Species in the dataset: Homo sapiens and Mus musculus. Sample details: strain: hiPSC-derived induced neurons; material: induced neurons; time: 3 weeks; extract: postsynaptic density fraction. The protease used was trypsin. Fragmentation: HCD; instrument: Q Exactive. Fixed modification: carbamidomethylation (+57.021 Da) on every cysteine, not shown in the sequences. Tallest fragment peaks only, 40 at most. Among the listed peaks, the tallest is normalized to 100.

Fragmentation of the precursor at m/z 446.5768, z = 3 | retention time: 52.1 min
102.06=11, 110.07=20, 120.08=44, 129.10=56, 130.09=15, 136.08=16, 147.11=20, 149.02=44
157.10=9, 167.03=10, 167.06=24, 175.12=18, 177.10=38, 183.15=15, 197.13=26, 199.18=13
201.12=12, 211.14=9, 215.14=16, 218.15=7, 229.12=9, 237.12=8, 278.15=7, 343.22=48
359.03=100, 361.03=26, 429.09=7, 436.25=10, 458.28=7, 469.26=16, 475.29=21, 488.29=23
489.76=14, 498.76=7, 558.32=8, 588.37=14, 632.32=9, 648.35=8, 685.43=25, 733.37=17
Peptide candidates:
- ELVEELHPLMK - good, 90%
Mods: none; Monoisotopic mass: 1336.7061 Da; Explained intensity: 24%; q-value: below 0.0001; Precursor neutral mass: 1336.709 Da; Stretches of unproven order: E1-V3, E4-H7, P8-L9
Interpreted peaks:
- 102.06: a1
- 110.07: imm. H
- 129.10: y1-H2O
- 130.09: y1-NH3
- 147.11: y1
- 215.14: a2
- 278.15: y2
- 488.29: y4
- 489.76: y8-H2O²⁺
- 498.76: y8²⁺